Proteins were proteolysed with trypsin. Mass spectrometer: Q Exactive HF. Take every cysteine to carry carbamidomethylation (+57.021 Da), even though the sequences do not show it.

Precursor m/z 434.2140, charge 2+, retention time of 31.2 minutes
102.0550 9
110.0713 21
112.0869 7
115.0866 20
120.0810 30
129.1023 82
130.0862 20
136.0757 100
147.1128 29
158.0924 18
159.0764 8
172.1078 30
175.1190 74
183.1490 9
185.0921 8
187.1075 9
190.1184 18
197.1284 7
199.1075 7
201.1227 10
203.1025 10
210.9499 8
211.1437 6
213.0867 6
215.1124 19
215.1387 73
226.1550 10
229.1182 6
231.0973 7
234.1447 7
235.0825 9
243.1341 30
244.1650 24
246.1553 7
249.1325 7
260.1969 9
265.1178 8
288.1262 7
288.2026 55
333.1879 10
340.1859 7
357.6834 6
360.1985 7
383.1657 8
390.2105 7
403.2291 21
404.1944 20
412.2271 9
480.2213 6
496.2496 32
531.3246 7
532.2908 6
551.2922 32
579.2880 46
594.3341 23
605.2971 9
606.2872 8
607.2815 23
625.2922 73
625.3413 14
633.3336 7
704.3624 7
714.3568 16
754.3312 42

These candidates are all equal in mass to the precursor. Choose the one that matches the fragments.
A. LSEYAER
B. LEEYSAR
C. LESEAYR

Selected: B, LEEYSAR. b and y ions with a match: 3 for A, 7 for B and 4 for C.

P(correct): 99%
Explained peaks: {"y1": 175.1190, "y2": 246.1553, "y3": 333.1879, "y4": 496.2496, "y5": 625.2922, "y6": 754.3312, "b2": 243.1341, "y1-17": 158.0924, "y5-18": 607.2815, "a2": 215.1387, "imm(E)": 102.0550, "imm(R-17)": 112.0869, "imm(Y)": 136.0757}